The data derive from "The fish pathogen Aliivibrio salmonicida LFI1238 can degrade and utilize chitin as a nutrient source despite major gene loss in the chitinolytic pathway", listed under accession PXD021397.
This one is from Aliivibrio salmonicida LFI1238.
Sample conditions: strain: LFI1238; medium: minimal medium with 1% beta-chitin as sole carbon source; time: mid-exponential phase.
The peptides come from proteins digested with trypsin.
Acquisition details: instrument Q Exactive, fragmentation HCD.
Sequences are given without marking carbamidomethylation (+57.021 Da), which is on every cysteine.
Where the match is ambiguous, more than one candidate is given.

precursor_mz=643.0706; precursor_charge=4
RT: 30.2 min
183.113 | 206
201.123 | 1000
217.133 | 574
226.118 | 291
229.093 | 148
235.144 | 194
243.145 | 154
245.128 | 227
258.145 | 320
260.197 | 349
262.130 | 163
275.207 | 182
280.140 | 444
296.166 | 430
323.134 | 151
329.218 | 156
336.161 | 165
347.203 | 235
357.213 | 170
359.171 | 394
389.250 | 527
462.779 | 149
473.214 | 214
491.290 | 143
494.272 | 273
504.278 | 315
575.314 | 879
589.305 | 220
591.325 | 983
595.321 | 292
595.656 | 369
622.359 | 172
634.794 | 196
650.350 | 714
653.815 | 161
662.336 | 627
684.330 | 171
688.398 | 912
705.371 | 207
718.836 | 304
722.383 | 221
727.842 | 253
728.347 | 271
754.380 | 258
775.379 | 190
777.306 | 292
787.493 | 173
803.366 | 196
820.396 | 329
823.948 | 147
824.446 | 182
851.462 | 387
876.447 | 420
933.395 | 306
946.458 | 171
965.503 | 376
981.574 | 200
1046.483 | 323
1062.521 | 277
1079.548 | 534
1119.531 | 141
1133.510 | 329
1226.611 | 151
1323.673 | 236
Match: ISLGVKQM(ox)EEDPFNNYLADNKK (prob. 0.99)
Modifications: oxidation on M8; Matched intensity: 39%; From protein: 30S ribosomal protein S1 (rpsA, B6EIY0); Location: 429-450; Organism: Aliivibrio salmonicida
Peak assignments: b2-H2O 183.113, b2 201.123, internal SLG 258.145, y2 275.207, internal SLGV 357.213, internal PFN 359.171, y3 389.250, internal PFNN 473.214, y4 504.278, y5 575.314, y11^2+ 662.336, y6 688.398, y7 851.462, y8 965.503, y9-NH3 1062.521, y9 1079.548, y19-H2O^2+ 1119.531, y10 1226.611, y11 1323.673